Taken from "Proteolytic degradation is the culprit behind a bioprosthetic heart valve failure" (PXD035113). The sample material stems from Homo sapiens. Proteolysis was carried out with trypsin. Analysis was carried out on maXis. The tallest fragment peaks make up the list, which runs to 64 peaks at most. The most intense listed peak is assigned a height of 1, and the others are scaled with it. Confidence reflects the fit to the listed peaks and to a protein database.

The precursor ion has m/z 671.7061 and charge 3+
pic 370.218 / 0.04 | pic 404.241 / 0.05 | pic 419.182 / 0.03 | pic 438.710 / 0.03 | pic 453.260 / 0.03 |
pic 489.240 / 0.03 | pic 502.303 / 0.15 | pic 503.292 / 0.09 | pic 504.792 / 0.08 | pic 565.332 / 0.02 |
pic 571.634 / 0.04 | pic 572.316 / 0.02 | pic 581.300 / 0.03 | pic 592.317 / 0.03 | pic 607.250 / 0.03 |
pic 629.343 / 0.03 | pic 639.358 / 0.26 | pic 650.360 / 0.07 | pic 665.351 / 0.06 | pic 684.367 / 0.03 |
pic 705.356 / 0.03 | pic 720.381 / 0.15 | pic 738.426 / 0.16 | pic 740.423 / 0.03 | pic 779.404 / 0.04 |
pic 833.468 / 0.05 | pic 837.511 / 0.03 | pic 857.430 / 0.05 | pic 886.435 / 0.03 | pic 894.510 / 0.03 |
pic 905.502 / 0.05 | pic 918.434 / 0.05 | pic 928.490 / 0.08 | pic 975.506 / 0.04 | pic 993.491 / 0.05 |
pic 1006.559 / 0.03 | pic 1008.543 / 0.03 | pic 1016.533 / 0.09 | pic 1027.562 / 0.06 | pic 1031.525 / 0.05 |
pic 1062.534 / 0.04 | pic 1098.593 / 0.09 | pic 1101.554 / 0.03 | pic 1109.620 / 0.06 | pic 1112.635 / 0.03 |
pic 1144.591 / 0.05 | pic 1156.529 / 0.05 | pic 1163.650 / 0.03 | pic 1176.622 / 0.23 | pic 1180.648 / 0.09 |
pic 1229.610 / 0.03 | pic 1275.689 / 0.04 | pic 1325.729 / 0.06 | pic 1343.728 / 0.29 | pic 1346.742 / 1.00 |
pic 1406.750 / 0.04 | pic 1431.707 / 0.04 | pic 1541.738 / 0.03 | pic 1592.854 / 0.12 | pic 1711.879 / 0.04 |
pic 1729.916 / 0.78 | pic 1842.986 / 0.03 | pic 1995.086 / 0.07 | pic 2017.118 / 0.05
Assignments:
502.303  y4
639.358  y5
738.426  y6
894.510  y8
1008.543  y9
504.792  y9++
1109.620  y10
1180.648  y11
1592.854  y15
1729.916  y16
1842.986  y17
592.317  b5
720.381  b6
833.468  b7
1176.622  b11
1275.689  b12
1711.879  y16-H2O
629.343  b12-H2O++
Possible peptides: {"[+57.0215]-IIHGNQIATNGVVHVIDR": "65%", "IIH[+57.0215]GNQIATNGVVHVIDR": "20%", "other": "15%"}
The fragments leave the site open.
Observed mass: 2012.096 Da